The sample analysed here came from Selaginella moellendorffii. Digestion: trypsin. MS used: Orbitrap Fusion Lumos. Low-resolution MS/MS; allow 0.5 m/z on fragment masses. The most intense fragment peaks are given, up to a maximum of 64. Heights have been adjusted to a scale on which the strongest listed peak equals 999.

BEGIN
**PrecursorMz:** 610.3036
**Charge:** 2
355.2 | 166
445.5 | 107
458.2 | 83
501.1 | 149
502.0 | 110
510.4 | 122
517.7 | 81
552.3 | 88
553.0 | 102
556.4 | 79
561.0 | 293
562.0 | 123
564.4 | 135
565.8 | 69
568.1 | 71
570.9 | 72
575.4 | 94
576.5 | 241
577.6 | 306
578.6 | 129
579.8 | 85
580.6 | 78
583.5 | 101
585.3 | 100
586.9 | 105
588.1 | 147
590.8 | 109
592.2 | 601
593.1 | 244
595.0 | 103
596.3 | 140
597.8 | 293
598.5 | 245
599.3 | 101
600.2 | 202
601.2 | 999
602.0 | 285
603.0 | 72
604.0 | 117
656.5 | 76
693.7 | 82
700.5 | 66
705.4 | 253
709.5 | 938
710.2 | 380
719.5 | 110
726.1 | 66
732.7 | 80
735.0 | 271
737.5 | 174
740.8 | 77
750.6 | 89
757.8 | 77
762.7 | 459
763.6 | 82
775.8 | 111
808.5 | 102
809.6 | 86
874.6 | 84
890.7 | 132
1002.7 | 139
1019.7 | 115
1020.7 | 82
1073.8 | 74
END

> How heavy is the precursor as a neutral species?
1218.593 Da; that is (m/z − 1.00728) times 2.

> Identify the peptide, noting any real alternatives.
1. VTEQGEMVQAK 99%

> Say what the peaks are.
mz,ion
601.2,precursor-H2O++
762.7,y7+
561.0,y10++
576.5,y5+
1002.7,b9+
890.7,y8+
1019.7,y9+
445.5,y4+
874.6,b8+
763.6,y7+ iso1
1020.7,y9+ iso1
1073.8,b10+

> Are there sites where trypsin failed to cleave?
Zero.

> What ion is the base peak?
Identity of m/z 601.2: precursor-H2O++ - the whole peptide after loss of water.

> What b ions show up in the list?
b8, b9 and b10.